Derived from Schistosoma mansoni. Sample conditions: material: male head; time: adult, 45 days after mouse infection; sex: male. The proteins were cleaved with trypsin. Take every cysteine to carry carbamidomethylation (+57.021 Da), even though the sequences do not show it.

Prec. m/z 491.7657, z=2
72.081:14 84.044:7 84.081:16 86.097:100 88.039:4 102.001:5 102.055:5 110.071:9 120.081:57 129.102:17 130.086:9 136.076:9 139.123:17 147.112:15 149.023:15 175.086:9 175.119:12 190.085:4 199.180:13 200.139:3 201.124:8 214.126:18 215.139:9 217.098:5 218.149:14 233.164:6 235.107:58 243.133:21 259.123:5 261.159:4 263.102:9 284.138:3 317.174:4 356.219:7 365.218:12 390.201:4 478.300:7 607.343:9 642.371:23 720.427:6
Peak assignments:
- y1, 147.112
- y2, 218.149
- y3, 365.218
- y4, 478.300
- y5, 607.343
- y6, 720.427
- b2, 263.102
- y1-18, 129.102
- y1-17, 130.086
- y2-18, 200.139
- y2-17, 201.124
- a1, 88.039
- a2, 235.107
- internal IE-28, 215.139
- internal FI-28, 233.164
- internal IE, 243.133
- internal FI, 261.159
- internal IEL, 356.219
- internal FIE, 390.201
- imm E-18, 84.044
- imm K-17, 84.081
- imm L/I, 86.097
- imm E, 102.055
- imm F, 120.081
Possible sequences:
  DFIELFAK | 0.99
Molecular formula: C48H71N9O13 | Monoisotopic mass: 981.5171 Da | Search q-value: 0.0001 | Taxon: Schistosoma mansoni | Residues whose order the peaks leave open: D1-F2